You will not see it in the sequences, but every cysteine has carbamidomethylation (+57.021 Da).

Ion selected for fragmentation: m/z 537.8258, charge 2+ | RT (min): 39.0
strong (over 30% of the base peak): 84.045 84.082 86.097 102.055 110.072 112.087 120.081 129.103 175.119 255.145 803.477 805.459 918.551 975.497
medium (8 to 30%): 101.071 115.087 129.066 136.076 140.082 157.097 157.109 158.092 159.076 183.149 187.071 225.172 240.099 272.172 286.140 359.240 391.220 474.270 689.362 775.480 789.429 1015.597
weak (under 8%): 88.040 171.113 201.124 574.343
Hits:
  RITVVSFPR (prob. 0.98)
Calculated monoisotopic mass: 1073.6346 Da
Error: +2.3 ppm
Intensity explained: 45%
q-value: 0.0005
Observed mass: 1073.637 Da
Residues the ladder does not order: T3-F7
Peak labels: [(175.12, "y1"), (272.17, "y2"), (805.46, "y7"), (918.55, "y8"), (803.48, "b7"), (157.11, "y1-H2O"), (158.09, "y1-NH3"), (255.15, "y2-NH3"), (775.48, "a7"), (86.10, "Imm-L/I"), (112.09, "Imm-R-NH3"), (120.08, "Imm-F")]

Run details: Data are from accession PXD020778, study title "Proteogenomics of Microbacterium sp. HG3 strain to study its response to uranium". Organism: Microbacterium sp. The sample: strain: HG3. Enzyme used for proteolysis: trypsin. What were the spectra measured on? Q Exactive HF.